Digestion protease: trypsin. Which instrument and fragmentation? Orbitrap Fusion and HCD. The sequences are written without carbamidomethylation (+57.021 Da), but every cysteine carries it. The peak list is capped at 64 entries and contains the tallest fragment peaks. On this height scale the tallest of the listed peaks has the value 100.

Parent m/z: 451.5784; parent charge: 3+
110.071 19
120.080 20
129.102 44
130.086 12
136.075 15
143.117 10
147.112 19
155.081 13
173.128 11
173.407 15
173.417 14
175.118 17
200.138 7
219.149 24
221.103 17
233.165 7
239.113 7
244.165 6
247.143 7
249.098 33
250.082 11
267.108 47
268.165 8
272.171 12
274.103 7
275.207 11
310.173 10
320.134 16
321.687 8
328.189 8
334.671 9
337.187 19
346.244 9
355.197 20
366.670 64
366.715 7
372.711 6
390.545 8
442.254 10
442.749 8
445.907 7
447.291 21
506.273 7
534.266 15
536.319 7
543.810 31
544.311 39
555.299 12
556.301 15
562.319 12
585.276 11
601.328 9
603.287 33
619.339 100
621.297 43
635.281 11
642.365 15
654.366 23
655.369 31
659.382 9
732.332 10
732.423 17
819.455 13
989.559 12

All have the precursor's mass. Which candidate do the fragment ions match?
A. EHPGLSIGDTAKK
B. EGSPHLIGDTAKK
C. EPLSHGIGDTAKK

Select A (EHPGLSIGDTAKK). Matched ions (b and y): 15 for A, 11 for B and 10 for C.

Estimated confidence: secure
Marked peaks:
110.071  imm(H)
129.102  y1-H2O
130.086  y1-NH3
147.112  y1
155.081  int(PG)
200.138  int(AK)
239.113  a2
249.098  b2-H2O
267.108  b2
268.165  int(PGL)
274.103  int(GDT)
275.207  y2
310.173  y6 2+
346.244  y3
355.197  int(PGLS)
366.715  y7 2+
447.291  y4
506.273  a5
534.266  b5
543.810  y11 2+
544.311  y5-H2O
562.319  y5
601.328  y6-H2O
603.287  b6-H2O
619.339  y6
621.297  b6
732.423  y7
819.455  y8
989.559  y10